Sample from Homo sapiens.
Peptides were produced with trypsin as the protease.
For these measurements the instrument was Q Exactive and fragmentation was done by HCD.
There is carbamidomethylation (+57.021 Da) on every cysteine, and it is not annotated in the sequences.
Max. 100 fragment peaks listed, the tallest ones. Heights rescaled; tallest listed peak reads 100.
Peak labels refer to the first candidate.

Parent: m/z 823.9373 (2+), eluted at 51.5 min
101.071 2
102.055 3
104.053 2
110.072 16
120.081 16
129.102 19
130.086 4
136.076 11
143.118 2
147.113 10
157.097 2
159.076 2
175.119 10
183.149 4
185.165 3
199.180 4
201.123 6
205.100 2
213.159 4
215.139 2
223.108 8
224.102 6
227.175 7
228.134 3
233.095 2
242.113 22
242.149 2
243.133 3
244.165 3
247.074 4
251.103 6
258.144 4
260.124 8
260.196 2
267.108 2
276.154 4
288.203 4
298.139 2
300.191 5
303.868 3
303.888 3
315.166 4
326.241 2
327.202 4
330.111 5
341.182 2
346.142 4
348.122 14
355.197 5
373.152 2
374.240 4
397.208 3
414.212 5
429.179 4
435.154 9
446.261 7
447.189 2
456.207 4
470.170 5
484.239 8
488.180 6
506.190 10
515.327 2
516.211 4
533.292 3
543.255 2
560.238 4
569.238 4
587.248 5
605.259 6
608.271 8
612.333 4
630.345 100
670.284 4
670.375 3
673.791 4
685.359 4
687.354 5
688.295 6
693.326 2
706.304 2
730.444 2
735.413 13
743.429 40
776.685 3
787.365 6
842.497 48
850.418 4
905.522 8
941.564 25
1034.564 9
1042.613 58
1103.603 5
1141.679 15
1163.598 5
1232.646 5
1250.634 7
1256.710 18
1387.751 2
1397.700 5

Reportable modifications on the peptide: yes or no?
No.

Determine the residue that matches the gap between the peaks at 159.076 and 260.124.
A difference of 101.048 is observed; it matches threonine (T), residue mass 101.048.

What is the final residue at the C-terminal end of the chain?
Lysine, symbol K.

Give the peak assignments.
147.113: y1+ +K | 276.154: y2+ +E | 446.261: y4+ +GL | 533.292: y5+ +S | 630.345: y6+ +P | 743.429: y7+ +L | 842.497: y8+ +V | 941.564: y9+ +V | 1042.613: y10+ +T | 1141.679: y11+ +V | 1256.710: y12+ +D | 1387.751: y13+ +M | 159.076: b2+ +AS | 260.124: b3+ +T | 506.190: b5+ +MD | 605.259: b6+ +V | 706.304: b7+ +T | 129.102: y1-H2O+ | 130.086: y1-NH3+ | 258.144: y2-H2O+ | 612.333: y6-H2O+ | 242.113: b3-H2O+ | 373.152: b4-H2O+ | 488.180: b5-H2O+ | 587.248: b6-H2O+ | 688.295: b7-H2O+ | 787.365: b8-H2O+ | 185.165: internal VL-CO | 201.123: internal VT | 205.100: internal TM-CO | 213.159: internal VL | 215.139: internal LE-CO | 233.095: internal TM | 243.133: internal LE | 247.074: internal MD | 300.191: internal VTV | 330.111: internal TMD-H2O | 346.142: internal MDV | 348.122: internal TMD | 355.197: internal LPSG | 435.154: internal STMD | 447.189: internal TMDV | 484.239: internal PSGLE | 102.055: imm(E) | 104.053: imm(M)

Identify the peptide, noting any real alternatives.
ASTMDVTVVLPSGLEK
Probability: 99%
Competing matches: none
Probable co-eluting peptide: SYFSEEGIGYNIIR, 2+, precursor 824.41. Ions: 175.119: y1+ | 251.103: b2+ | 288.203: y2+ | 515.327: y4+ | 735.413: y6+ | 905.522: y8+ | 1034.564: y9+ | 1163.598: y10+ | 1250.634: y11+ | 1397.700: y12+